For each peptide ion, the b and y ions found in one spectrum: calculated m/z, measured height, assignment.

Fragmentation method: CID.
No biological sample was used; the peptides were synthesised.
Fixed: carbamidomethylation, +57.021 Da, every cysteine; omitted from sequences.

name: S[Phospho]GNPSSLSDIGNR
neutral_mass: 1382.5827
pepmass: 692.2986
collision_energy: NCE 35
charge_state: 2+
mz_values: [225.027,289.162,339.070,346.183,459.267,523.155,574.294,580.289,608.799,610.187,661.326,723.271,774.410,810.303,861.442,925.330,948.474,1038.414,1045.527,1209.478]
intensity_values: [1,3,20,29,13,39,16,5,4,2,50,10,17,4,15,6,4,11,100,3]
assignment: ["b2","y2","b3","y3","y4","b5","y5","y11++","y12++","b6","y6","b7","y7","b8","y8","b9","y9","b10","y10","b12"]

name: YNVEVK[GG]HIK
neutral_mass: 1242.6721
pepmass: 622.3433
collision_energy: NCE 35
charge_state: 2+
mz_values: [260.197,278.114,369.735,377.182,397.256,434.256,483.790,492.749,506.225,540.812,549.291,605.293,639.394,738.462,847.431,867.505,966.573,984.490,1080.616,1097.574]
intensity_values: [9,63,2,17,25,3,65,3,12,29,9,38,47,58,16,100,48,17,4,27]
assignment: ["y2","b2","y5++","b3","y3","y6++","y7++","b7++","b4","y8++","b8++","b5","y4","y5","b6","y6","y7","b7","y8","b8"]

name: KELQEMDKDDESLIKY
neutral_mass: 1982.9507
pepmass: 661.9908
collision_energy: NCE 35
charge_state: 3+
mz_values: [258.145,310.176,312.192,371.229,423.260,499.287,501.750,536.344,555.787,559.263,613.301,616.777,623.376,628.330,678.821,681.298,724.814,743.343,752.419,759.371,781.356,807.372,837.898,863.914,867.446,874.398,901.946,928.435,982.473,1002.492,1110.568,1117.519,1232.546,1561.705]
intensity_values: [3,22,2,4,5,5,1,4,13,14,6,8,13,8,9,12,10,4,17,10,37,5,100,24,12,18,13,54,9,4,2,2,2,1]
assignment: ["b2","y2","y5++","b3","y3","b4","b8++","y4","y9++","b9++","y10++","b10++","y5","b5","y11++","b11++","b12++","y12++","y6","b6","b13++","y13++","b14++","y14++","y7","b7","b15++","y15++","y8","b8","y9","b9","b10","b13"]

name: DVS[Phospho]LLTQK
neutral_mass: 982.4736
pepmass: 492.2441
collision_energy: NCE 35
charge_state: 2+
mz_values: [147.113,215.103,275.171,376.219,382.101,434.731,602.387,608.269,709.317,769.386,837.375]
intensity_values: [2,32,5,44,8,35,13,14,2,100,2]
assignment: ["y1","b2","y2","y3","b3","y7++","y5","b5","b6","y6","b7"]